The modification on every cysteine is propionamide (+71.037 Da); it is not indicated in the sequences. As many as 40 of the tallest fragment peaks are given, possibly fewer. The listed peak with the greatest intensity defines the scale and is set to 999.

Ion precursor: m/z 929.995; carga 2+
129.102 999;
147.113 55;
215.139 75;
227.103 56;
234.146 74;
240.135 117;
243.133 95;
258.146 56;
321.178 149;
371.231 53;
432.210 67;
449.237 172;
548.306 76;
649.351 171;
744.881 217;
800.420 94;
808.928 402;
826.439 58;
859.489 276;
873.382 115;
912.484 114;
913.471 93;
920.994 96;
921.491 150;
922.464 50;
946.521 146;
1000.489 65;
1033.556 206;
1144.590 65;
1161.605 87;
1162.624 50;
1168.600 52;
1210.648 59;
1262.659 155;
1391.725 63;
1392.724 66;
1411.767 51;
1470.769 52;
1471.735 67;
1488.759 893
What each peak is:
147.113,y1
234.146,y2
321.178,y3
449.237,y4
548.306,y5
649.351,y6
859.489,y8
946.521,y9
1033.556,y10
1161.605,y11
1262.659,y12
1391.725,y13
1488.759,y14
744.881,y14++
808.928,y15++
243.133,b2
371.231,b3
826.439,b7
913.471,b8
1000.489,b9
1210.648,b11
129.102,y1-H2O
432.210,y4-NH3
1144.590,y11-NH3
1470.769,y14-H2O
1471.735,y14-NH3
800.420,y15-NH3++
1392.724,b13-H2O
215.139,a2
920.994,precursor-H2O++
921.491,precursor-NH3++
227.103,internal PE
240.135,internal EK-H2O
258.146,internal EK
Suggested sequence: LEKPETQSSPITVQSSK
Certainty: confident
Formula: C79H135N21O30
Theoretical neutral mass: 1857.9684 Da
Explained intensity: 93%
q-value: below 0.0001
Protein's organism: Homo sapiens

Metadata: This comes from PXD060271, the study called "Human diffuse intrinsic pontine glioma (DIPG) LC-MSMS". Organism: Homo sapiens. The proteins were cleaved with trypsin. Note that the data were acquired on Q Exactive HF with HCD fragmentation.